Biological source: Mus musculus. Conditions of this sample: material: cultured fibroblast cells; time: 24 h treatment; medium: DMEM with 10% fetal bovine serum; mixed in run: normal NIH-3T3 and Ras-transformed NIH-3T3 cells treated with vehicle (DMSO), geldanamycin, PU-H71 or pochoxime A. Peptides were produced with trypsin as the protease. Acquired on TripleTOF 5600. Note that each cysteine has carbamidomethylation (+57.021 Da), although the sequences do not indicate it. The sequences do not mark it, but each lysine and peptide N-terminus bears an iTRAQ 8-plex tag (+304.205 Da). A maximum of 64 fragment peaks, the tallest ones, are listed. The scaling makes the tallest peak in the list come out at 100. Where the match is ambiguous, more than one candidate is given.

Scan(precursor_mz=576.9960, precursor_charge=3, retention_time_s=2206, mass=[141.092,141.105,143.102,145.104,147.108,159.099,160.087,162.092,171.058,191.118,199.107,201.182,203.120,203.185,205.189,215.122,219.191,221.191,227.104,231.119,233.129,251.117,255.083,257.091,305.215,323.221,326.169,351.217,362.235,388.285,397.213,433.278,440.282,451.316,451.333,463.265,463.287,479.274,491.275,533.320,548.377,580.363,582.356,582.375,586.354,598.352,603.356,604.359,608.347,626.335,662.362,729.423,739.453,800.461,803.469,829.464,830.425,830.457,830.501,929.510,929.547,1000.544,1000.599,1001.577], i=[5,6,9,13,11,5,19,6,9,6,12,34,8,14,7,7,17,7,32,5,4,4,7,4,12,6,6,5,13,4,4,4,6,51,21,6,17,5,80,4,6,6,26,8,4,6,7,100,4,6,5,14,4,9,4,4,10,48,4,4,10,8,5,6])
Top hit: GEIPEVAFMK (very high)
Monoisotopic mass: 1727.9742 Da | Share of listed intensity explained: 50% | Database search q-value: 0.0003 | Protein match: Nuclear RNA export factor 1 (Nxf1, Q99JX7) | Location: 609-618 | Residues the ladder does not order: P4-E5
Annotation: 199.107 is int PE-CO; 227.104 is int PE; 326.169 is int PEV; 362.235 is b1; 451.316 is y1; 491.275 is b2; 582.356 is y2; 586.354 is b3-H2O; 604.359 is b3; 729.423 is y3; 800.461 is y4; 830.457 is b5; 929.510 is b6